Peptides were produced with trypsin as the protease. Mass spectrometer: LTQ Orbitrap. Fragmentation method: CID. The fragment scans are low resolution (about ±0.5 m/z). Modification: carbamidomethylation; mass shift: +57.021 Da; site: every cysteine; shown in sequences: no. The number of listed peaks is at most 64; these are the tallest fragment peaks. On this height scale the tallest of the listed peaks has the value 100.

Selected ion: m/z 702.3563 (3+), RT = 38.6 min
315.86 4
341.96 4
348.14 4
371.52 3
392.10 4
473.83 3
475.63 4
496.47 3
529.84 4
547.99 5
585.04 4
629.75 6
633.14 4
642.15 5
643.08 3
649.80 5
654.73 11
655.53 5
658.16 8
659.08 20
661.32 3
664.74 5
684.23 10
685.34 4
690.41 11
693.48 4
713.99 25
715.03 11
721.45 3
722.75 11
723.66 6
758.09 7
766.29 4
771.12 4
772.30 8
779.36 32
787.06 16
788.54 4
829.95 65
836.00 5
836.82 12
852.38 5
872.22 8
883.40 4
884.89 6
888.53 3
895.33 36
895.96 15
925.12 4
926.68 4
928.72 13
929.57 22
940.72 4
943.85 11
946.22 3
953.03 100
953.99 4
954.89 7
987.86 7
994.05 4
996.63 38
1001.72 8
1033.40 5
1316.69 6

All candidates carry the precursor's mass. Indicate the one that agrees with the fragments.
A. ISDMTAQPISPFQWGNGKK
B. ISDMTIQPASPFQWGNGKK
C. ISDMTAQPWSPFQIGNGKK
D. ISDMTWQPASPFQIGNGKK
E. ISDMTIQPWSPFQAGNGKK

Candidate E. Per candidate, the matched b and y ions number 7 for A, 11 for B, 7 for C, 7 for D and 14 for E.

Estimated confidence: 99%
What each peak is: y9^2 = 473.83, y12^2 = 659.08, b6 = 661.32, y7-H2O = 684.23, y13-H2O^2 = 713.99, y13^2 = 722.75, b7-NH3 = 772.30, y14^2 = 779.36, y15^2 = 829.95, y16^2 = 895.33, y9-NH3 = 929.57, y17^2 = 953.03, y18^2 = 996.63, y10 = 1033.40, y12 = 1316.69